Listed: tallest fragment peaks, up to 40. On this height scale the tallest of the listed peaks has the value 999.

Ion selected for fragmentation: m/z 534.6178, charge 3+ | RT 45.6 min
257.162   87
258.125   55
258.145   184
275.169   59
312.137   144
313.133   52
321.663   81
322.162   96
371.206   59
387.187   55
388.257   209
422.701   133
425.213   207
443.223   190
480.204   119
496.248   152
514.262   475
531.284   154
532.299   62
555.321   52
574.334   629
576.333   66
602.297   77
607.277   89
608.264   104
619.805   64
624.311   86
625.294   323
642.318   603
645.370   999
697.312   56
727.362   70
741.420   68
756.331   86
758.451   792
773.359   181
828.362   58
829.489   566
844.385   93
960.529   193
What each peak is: y5 at 645.370, y6 at 758.451, y4 at 574.334, b6 at 642.318, y7 at 829.489, b5 at 514.262, b6-NH3 at 625.294, y3 at 388.257, b4-H2O at 425.213, y8 at 960.529, b4 at 443.223, y2-NH3 at 258.145, b7 at 773.359, b5-H2O at 496.248, b8 at 844.385, y2-H2O at 257.162, b6-H2O at 624.311, b7-NH3 at 756.331, y6-NH3 at 741.420, y2 at 275.169, internal LAW at 371.206, internal AW at 258.125
Proposed sequence: NQSLAQMALAWLQK
Estimated confidence: firm, 99%
Modified residues: none | Mass error: -5.0 ppm | Share of listed intensity explained: 80% | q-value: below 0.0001 | Order not fixed by the main ion series: N1-L4, Q13-K14

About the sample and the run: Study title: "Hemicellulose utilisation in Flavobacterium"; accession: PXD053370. Organism of origin: Flavobacterium sp. F52. Protein digestion was performed with trypsin. Spectrometer: Orbitrap Fusion.